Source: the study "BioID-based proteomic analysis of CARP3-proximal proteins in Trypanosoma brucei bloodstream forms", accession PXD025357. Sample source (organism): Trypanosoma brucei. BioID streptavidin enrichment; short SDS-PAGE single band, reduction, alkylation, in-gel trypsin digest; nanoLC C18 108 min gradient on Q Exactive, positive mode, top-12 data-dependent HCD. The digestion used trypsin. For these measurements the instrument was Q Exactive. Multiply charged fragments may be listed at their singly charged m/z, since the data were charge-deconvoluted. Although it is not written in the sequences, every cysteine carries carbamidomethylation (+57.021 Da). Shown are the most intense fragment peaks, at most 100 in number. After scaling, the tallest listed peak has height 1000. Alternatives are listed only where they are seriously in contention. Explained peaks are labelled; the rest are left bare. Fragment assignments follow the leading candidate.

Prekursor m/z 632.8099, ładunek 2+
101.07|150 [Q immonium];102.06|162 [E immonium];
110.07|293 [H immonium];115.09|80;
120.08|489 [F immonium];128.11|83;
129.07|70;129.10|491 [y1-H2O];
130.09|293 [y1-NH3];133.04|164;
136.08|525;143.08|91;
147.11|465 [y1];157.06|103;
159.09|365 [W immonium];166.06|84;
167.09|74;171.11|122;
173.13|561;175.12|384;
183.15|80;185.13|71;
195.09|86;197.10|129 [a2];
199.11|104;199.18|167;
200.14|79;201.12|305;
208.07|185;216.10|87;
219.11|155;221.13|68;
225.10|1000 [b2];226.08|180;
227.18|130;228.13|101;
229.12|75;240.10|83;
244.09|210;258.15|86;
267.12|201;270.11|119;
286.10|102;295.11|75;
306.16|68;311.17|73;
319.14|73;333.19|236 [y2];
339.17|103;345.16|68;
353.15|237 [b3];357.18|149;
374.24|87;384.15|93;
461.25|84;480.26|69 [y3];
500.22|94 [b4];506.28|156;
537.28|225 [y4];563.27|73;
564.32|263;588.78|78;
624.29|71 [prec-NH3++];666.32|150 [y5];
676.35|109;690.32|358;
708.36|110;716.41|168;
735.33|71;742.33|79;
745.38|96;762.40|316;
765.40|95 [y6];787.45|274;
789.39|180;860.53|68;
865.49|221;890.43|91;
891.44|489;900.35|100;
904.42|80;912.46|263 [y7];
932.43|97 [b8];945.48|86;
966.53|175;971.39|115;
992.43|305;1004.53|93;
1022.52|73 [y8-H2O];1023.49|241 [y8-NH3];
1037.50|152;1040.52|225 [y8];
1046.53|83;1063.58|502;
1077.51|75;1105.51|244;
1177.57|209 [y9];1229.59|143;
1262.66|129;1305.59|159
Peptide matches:
  SHQFVEGFWK (almost certain, 99%)
Elemental formula: C61H81N15O15; Mass error: +1.3 ppm; Share of listed intensity explained: 35%; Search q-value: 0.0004; Neutral mass: 1263.605 Da; Order not fixed by the main ion series: none